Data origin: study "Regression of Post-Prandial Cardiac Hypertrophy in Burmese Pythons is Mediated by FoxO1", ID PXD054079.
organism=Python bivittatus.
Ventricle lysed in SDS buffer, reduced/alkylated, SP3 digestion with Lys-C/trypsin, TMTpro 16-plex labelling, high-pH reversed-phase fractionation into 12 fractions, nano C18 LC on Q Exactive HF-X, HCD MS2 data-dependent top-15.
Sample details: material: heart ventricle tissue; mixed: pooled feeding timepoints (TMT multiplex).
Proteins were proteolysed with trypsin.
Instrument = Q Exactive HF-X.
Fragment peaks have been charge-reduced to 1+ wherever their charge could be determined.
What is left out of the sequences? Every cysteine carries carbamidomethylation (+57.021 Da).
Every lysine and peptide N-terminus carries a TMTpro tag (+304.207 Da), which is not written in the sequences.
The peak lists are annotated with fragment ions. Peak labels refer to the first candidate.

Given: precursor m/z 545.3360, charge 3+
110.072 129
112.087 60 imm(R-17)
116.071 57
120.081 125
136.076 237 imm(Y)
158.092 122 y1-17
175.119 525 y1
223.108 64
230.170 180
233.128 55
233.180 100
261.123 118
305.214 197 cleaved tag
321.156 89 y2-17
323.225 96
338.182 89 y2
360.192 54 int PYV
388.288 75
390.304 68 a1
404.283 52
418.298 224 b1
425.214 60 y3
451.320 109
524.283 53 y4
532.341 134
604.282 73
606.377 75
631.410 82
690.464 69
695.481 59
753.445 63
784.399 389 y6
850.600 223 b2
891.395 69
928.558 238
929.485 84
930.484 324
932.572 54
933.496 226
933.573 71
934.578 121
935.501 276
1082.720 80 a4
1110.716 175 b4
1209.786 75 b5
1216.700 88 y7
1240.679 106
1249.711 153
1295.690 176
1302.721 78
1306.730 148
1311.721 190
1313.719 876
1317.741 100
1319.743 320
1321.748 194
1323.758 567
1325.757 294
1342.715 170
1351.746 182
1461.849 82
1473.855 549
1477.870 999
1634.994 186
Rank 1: LKPYVSYR, 0.99
Error: +0.8 ppm
Intensity explained: 25%
Backbone bonds with an ion: 6 of 7
Source protein: 39S ribosomal protein L41, mitochondrial (MRPL41, A0A9F5IZS2)
Position in protein: 68-75